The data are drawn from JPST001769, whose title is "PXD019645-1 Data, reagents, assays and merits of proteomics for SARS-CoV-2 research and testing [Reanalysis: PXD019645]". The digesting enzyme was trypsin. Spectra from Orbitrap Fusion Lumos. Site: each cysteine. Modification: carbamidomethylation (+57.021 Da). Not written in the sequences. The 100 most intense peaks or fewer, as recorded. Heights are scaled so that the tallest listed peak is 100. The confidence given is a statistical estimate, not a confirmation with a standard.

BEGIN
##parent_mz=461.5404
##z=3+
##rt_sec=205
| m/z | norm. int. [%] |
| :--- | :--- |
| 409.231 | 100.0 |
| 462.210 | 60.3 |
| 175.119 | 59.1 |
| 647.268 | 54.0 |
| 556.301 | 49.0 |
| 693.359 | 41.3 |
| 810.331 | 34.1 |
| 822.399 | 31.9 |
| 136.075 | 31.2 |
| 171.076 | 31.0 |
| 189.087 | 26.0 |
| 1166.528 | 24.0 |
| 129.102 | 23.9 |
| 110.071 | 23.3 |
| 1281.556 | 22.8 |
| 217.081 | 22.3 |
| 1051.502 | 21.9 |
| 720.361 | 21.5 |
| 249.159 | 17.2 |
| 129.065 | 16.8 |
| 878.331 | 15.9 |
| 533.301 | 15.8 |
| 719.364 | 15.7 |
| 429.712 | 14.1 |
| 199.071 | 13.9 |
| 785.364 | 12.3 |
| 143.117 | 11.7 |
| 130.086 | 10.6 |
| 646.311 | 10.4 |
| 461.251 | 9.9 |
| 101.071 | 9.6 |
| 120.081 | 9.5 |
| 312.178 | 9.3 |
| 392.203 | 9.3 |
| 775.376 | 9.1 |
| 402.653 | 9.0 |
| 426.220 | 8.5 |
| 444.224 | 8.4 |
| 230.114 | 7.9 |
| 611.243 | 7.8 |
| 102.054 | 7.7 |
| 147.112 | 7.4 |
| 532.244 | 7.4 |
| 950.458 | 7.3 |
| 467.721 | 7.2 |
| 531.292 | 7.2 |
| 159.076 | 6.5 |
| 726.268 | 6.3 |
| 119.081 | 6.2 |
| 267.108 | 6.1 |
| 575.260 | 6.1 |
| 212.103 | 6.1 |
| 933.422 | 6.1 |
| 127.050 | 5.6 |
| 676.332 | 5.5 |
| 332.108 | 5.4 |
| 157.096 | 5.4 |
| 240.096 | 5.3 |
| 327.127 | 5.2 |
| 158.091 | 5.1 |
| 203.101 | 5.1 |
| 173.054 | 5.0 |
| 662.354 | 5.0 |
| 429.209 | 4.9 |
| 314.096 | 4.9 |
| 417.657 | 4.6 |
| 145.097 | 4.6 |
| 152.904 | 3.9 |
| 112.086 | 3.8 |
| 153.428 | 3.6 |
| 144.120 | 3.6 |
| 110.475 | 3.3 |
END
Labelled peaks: 409.23 (y3); 175.12 (y1); 556.30 (y4); 693.36 (y5); 822.40 (y6); 189.09 (a2); 1166.53 (y9); 110.07 (imm. H); 1281.56 (y10); 217.08 (b2); 1051.50 (y8); 199.07 (b2-H2O); 101.07 (imm. Q); 120.08 (imm. F); 312.18 (y2); 392.20 (y3-NH3); 230.11 (int TQ); 102.05 (imm. E); 950.46 (y7); 267.11 (int EH); 575.26 (y9-NH3^2+); 212.10 (int TQ-H2O); 933.42 (y7-NH3); 676.33 (y5-NH3); 332.11 (b3); 158.09 (y1-NH3); 314.10 (b3-H2O); 112.09 (imm. R-NH3)
Possible peptides:
* TDDTQEHFPHR, confident, 99%
Mods: none; Calculated mass: 1381.6011 Da; Precursor mass error: -1.2 ppm; Precursor neutral mass: 1381.599 Da; Order not shown by the fragments: none